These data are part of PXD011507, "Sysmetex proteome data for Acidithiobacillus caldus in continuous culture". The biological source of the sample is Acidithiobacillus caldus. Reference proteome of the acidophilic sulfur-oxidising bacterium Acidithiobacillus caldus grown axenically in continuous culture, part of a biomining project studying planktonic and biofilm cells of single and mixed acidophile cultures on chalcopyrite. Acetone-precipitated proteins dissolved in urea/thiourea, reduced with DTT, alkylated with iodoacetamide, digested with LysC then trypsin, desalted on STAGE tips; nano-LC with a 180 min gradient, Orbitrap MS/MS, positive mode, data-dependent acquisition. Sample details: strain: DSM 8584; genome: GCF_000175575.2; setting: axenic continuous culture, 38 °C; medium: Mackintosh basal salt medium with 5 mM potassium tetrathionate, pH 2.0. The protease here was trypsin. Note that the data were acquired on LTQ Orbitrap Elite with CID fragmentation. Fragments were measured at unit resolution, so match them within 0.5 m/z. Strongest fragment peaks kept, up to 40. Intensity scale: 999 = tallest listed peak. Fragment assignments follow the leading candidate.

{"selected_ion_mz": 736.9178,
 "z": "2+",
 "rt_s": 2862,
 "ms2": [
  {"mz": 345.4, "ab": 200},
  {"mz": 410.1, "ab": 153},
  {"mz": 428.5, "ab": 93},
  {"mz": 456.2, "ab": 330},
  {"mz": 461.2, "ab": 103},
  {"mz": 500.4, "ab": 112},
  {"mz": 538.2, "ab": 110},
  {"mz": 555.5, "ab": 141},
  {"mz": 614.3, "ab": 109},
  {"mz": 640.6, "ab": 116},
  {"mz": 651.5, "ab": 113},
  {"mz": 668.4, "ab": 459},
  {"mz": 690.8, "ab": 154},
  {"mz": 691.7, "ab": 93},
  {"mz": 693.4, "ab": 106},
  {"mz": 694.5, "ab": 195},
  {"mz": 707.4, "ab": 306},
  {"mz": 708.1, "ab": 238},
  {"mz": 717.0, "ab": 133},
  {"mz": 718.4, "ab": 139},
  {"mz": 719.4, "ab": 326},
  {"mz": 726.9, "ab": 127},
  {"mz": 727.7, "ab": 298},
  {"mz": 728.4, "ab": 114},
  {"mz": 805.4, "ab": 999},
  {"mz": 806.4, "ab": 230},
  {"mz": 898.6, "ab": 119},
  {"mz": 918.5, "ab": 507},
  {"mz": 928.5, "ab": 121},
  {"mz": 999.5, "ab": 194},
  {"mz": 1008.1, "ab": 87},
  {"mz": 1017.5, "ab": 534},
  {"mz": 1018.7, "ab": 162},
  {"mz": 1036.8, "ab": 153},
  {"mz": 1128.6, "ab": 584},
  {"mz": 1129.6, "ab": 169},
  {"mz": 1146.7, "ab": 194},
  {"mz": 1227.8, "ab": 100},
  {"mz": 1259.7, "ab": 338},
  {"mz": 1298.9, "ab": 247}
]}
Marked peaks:
- 805.4: y7
- 918.5: y8 +L
- 1017.5: y9 +V
- 1146.7: y10 +E
- 1259.7: y11 +I
- 456.2: b4
- 668.4: b6 +VL
- 928.5: b8 +PY
- 999.5: b9 +A
- 1128.6: b10 +E
- 1227.8: b11 +V
- 614.3: b11++
- 538.2: b5-NH3
- 500.4: b9++ or y9-H2O++
- 727.7: prec-H2O++
- 806.4: y7 13C
- 1018.7: y9 13C
Possible peptides:
1) GRIEVLPYAEVAR: 99%
PTMs: none
Chemical formula: C66H109N19O19
Monoisotopic mass: 1471.8147 Da
Precursor mass error: +4.3 ppm
Cleavages seen: 9 of 12
Residues the ladder does not order: G1-R2, P7-Y8, A12-R13